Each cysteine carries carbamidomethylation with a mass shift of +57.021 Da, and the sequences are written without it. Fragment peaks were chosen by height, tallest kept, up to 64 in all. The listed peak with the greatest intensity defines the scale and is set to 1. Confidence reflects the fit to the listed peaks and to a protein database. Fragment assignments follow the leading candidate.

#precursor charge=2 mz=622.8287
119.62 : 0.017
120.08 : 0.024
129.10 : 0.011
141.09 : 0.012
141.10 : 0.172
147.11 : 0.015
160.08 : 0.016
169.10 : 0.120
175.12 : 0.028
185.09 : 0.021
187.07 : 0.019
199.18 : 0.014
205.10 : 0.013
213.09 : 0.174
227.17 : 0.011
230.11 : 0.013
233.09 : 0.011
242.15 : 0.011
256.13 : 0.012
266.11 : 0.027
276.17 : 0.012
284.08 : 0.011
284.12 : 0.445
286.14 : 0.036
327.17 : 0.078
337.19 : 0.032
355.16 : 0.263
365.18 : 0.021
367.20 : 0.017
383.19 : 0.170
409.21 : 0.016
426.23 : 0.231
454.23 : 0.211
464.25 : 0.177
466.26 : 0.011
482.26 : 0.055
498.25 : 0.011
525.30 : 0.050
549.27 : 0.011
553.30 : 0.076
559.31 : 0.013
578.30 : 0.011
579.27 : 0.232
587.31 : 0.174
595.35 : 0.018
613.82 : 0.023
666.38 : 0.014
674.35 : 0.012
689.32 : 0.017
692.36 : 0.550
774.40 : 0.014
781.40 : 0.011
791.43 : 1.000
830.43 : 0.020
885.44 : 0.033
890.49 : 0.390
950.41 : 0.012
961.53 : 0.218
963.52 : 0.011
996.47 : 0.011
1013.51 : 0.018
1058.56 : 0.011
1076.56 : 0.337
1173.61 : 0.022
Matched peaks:
ion	m/z
y1	175.12
y2	276.17
y4	464.25
y5	579.27
y6	692.36
y7	791.43
y8	890.49
y9	961.53
y10	1076.56
y11	1173.61
y11(2+)	587.31
b2	169.10
b3	284.12
b4	355.16
b5	454.23
b6	553.30
b7	666.38
b8	781.40
y6-H2O	674.35
y7-NH3	774.40
y11-H2O(2+)	578.30
b3-H2O	266.11
a2	141.10
a3	256.13
a4	327.17
a5	426.23
a6	525.30
parent-H2O(2+)	613.82
int. PD-CO	185.09
int. DA	187.07
int. PD	213.09
int. DAV	286.14
int. PDAV	383.19
int. PDAVV	482.26
int. PDAVVI	595.35
Candidates:
* APDAVVIDSTTR (prob. 0.99)
Mods: none; Elemental formula: C52H89N15O20; Monoisotopic mass: 1243.6408 Da; Bond coverage: 10 of 11; Source protein: Peroxisomal multifunctional enzyme type 2 (hsd17b4, A0A2U9BSZ8); Protein's organism: Scophthalmus maximus; Order not fixed by the main ion series: S9-T10

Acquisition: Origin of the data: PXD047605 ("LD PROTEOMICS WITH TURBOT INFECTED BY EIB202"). organism=Scophthalmus maximus. Conditions of this sample: material: liver lipid droplets; time: 48 hours post-injection; treatment: PBS injection (control). Proteins were proteolysed with trypsin. How were the spectra acquired? On Q Exactive HF, using HCD.